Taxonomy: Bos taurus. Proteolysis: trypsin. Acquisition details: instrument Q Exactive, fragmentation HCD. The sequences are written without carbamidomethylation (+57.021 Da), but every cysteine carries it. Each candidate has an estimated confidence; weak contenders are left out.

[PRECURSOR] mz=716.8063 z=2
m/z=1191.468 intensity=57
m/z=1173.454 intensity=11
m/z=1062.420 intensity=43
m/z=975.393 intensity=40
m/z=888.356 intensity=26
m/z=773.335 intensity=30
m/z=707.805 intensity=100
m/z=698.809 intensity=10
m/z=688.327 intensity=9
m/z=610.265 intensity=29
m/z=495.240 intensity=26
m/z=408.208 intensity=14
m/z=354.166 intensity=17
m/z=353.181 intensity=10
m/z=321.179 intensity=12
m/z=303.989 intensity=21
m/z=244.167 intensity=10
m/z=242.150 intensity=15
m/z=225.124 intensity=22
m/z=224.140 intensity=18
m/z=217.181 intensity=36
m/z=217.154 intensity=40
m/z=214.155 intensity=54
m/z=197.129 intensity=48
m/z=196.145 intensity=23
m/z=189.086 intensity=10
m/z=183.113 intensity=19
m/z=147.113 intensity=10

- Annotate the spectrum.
  y1 at 147.113 | y3 at 321.179 | y4 at 408.208 | y5 at 495.240 | y6 at 610.265 | y7 at 773.335 | y8 at 888.356 | y9 at 975.393 | y10 at 1062.420 | y11 at 1191.468 | b2 at 242.150 | y11-H2O at 1173.454 | b2-H2O at 224.140 | b2-NH3 at 225.124 | b3-H2O at 353.181 | b3-NH3 at 354.166 | a2 at 214.155 | precursor-H2O++ at 707.805

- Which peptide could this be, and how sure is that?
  {"QIESSDYDSSSSK": "99%"}